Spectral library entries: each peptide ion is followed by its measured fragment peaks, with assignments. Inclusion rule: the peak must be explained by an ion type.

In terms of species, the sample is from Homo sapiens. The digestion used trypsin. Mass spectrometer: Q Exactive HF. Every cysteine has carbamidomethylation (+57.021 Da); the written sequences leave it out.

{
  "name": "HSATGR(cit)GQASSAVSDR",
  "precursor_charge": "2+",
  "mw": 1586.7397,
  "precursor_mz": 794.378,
  "peak_list": [[110.0717, 97.5, "imm. H"], [158.0924, 4.9, "y1-NH3"], [175.1192, 47.4, "y1"], [186.0874, 4.0, "GQ internal"], [197.1037, 10.4, "a2"], [207.0876, 4.2, "b2-H2O"], [225.0983, 99.9, "b2"], [278.1253, 6.2, "b3-H2O"], [296.1354, 19.4, "b3"], [377.1783, 14.1, "y3"], [379.1718, 10.2, "b4-H2O"], [397.1836, 13.6, "b4"], [436.1943, 4.2, "b5-H2O"], [454.2047, 7.6, "b5"], [476.2482, 4.7, "y4"], [547.2826, 4.4, "y5"], [606.2867, 12.6, "b13^2+"], [611.2928, 5.3, "b6"], [634.3162, 6.1, "y6"], [721.3513, 14.4, "y7"], [785.3783, 43.2, "p-H2O^2+"], [785.8692, 98.2, "p-NH3^2+"], [792.3861, 17.7, "y8"], [920.4437, 11.6, "y9"], [977.4655, 100.0, "y10"], [1134.5520, 4.2, "y11"], [1174.5404, 6.2, "y12-NH3"], [1191.5723, 12.1, "y12"], [1275.5886, 5.6, "y13-NH3"], [1292.6212, 14.6, "y13"], [1346.6299, 9.4, "y14-NH3"], [1363.6594, 25.2, "y14"], [1433.6646, 7.1, "y15-NH3"], [1450.6936, 14.5, "y15"]]
}
How sure: 90%

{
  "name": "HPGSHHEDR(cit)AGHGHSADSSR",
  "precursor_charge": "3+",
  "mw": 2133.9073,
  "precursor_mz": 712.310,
  "peak_list": [[167.0935, 3.2, "GH-CO internal"], [175.1196, 10.4, "y1"], [195.0880, 12.8, "GH internal"], [225.0982, 3.8, "SH internal"], [235.1192, 100.0, "b2"], [274.1300, 18.6, "b3-H2O"], [282.1204, 4.5, "GSH internal"], [349.1837, 44.1, "y3"], [379.1742, 3.7, "b4"], [419.1790, 5.5, "GSHH internal"], [464.2114, 3.8, "y4"], [477.2170, 6.3, "y9^2+"], [505.7252, 5.4, "y10^2+"], [506.2234, 5.5, "y10^2+ M+1"], [516.2338, 8.2, "b5"], [535.2481, 5.9, "y5"], [541.2453, 20.0, "y11^2+"], [622.2804, 18.3, "y6"], [635.2803, 3.3, "b6-H2O"], [666.6302, 7.9, "y19^3+"], [666.9592, 12.7, "y19^3+ M+1"], [677.3094, 3.3, "y13^2+"], [680.2935, 3.9, "b13-NH3^2+"], [706.3045, 13.1, "p-H2O^3+"], [759.3394, 16.6, "y7"], [816.3610, 31.5, "y8"], [879.3524, 4.0, "b8-H2O"], [897.3646, 6.1, "b8"], [942.4016, 4.4, "y18-NH3^2+"], [950.9121, 4.3, "y18^2+"], [953.4240, 7.3, "y9"], [993.4307, 4.4, "y10-NH3"], [999.4364, 6.5, "y19^2+"], [1010.4410, 14.0, "y10"], [1081.4843, 15.1, "y11"]]
}
How sure: 90%